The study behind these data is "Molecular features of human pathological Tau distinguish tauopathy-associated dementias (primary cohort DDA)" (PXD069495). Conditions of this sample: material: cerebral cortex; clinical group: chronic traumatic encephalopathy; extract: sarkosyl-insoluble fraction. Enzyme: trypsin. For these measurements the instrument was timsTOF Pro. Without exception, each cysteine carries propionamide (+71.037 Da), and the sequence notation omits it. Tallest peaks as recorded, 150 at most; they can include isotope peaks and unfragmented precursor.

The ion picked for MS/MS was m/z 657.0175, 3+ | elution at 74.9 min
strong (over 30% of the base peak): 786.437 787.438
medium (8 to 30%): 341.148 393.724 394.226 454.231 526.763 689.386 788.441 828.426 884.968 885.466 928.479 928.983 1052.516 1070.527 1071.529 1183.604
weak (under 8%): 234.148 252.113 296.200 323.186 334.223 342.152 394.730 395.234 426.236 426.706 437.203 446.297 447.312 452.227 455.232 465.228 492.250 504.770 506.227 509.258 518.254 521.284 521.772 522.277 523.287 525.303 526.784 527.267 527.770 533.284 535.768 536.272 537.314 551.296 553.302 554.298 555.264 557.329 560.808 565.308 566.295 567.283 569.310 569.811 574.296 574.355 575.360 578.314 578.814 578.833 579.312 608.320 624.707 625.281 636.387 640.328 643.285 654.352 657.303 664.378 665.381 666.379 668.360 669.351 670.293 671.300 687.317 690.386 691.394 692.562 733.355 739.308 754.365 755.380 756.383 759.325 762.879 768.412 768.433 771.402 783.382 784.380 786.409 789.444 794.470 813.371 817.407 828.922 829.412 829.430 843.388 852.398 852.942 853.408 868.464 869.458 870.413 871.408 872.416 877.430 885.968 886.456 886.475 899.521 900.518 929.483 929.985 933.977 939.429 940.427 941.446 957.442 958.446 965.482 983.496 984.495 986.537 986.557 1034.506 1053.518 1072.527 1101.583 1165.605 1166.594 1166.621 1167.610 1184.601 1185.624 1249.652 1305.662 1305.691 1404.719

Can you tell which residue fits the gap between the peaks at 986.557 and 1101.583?
Difference 115.026, in line with aspartate (D) (residue mass 115.027).

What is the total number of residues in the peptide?
Length: 19 residues.

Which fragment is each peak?
mz,ion
234.148,y_2
296.200,b_3-18
341.148,int(PDQ)
342.152,int(PDQ)+i
393.724,y_7(2+)
394.226,y_7(2+)+i
394.730,y_7(2+)+2i
395.234,y_7(2+)+3i
446.297,y_4
454.231,int(LPDQ)
455.232,int(LPDQ)+i
492.250,b_10(2+)
526.763,b_11-18(2+)
527.267,b_11-18(2+)+i
527.770,b_11-18(2+)+2i
535.768,b_11(2+)
536.272,b_11(2+)+i
537.314,a_6
551.296,y_10(2+)
553.302,int(PDQLV)
557.329,y_5-17
565.308,b_6
574.355,y_5
575.360,y_5+i
636.387,a_7
640.328,int(PDQLVS)
664.378,b_7
665.381,b_7+i
666.379,b_7+2i
689.386,y_6
690.386,y_6+i
691.394,y_6+2i
762.879,y_14-17(2+)
768.433,y_7-18
771.402,y_14(2+)
786.437,y_7
787.438,y_7+i
788.441,y_7+2i
789.444,y_7+3i
828.426,y_16(2+)
828.922,y_16(2+)+i
829.430,y_16(2+)+2i
868.464,b_9
884.968,y_17(2+)
885.466,y_17(2+)+i
885.968,y_17(2+)+2i
886.475,y_17(2+)+3i
899.521,y_8
900.518,y_8+i
928.479,y_18(2+)
928.983,y_18(2+)+i
929.483,y_18(2+)+2i
929.985,y_18(2+)+3i
965.482,b_10-18
983.496,b_10
984.495,b_10+i
986.557,y_9
1052.516,b_11-18
1053.518,b_11-18+i
1070.527,b_11
1071.529,b_11+i
1072.527,b_11+2i
1101.583,y_10
1165.605,b_12-18
1183.604,b_12
1184.601,b_12+i
1305.662,y_12
1404.719,y_13

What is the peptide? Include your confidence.
LSLGGHVGFDSLPDQLVSK
Confidence in the match: confident

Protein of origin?
Septin-8 (SEPTIN8, Q92599), residues 19 to 37.

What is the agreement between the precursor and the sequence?
With a calculated m/z of 657.0178, the error comes to -0.5 ppm.

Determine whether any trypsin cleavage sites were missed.
No missed cleavages.